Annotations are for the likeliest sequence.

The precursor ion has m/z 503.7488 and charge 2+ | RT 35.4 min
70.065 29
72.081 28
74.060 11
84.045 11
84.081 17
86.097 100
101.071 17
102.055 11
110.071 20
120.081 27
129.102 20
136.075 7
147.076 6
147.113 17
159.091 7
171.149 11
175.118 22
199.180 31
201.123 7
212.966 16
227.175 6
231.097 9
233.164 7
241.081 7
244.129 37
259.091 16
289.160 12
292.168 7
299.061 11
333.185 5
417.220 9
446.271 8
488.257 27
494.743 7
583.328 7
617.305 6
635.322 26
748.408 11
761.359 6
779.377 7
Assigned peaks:
mz,ion
84.045,imm E-H2O
86.097,imm L/I
101.071,imm Q
102.055,a1
120.081,imm F
175.118,y1
231.097,a2
241.081,b2-H2O
259.091,b2
289.160,y2
417.220,y3
488.257,y4
494.743,parent-H2O^2
635.322,y5
748.408,y6
Possible sequences:
1. EEIFAQNR, probability 99%
PTMs: none | Molecular formula: C43H67N13O15 | Calculated monoisotopic mass: 1005.4880 Da | Explained intensity: 48% | Bonds covered: 6 of 7 | Protein's organism: Bos taurus | Order not shown by the fragments: none

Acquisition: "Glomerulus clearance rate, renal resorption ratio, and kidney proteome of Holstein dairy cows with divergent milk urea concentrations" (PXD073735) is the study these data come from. Source organism: Bos taurus. The sample: strain: German Holstein; material: kidney cortex and medulla; medium: total mixed ration, 15% crude protein. Protease: trypsin. Instrument: Q Exactive HF.